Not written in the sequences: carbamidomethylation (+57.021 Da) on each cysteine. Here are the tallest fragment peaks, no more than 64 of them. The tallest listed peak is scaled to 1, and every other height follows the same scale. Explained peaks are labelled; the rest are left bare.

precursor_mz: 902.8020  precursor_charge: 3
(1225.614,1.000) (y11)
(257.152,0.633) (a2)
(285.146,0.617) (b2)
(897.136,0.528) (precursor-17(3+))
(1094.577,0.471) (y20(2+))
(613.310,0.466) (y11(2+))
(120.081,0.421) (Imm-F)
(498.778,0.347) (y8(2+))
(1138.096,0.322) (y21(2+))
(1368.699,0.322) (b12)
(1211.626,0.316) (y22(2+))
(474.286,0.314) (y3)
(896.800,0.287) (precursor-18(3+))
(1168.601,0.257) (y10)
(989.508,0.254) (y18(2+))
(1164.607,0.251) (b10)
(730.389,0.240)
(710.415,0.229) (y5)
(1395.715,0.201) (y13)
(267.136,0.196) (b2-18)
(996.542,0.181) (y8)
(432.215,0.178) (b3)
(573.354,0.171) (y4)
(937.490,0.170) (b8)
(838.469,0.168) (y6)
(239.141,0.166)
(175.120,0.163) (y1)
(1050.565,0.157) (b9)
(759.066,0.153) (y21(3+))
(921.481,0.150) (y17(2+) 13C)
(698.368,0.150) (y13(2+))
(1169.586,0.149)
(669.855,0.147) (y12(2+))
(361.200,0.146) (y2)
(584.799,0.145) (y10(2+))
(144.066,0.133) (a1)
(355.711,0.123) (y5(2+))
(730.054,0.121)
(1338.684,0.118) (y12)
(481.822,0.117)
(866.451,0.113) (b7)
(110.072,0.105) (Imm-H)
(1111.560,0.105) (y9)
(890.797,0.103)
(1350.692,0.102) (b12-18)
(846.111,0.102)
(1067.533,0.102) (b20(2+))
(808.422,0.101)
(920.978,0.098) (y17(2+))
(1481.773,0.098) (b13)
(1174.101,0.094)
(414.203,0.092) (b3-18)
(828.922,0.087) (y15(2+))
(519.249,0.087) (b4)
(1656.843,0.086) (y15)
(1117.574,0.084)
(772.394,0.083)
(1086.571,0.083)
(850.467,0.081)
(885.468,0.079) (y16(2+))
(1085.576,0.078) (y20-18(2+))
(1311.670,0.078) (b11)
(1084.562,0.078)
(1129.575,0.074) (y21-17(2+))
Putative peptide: [Acetyl]-ELFSPLHALNFGIGGDGTQHVLWR [near certain, 99%]
Theoretical neutral mass: 2705.3714 Da | Intensity explained: 88% | Bond coverage: 20 of 23 | From protein: Platelet-activating factor acetylhydrolase IB subunit alpha1 (PAFAH1B3, Q15102)

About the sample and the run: Organism(s): Homo sapiens. Proteins were proteolysed with trypsin. Fragmentation: HCD.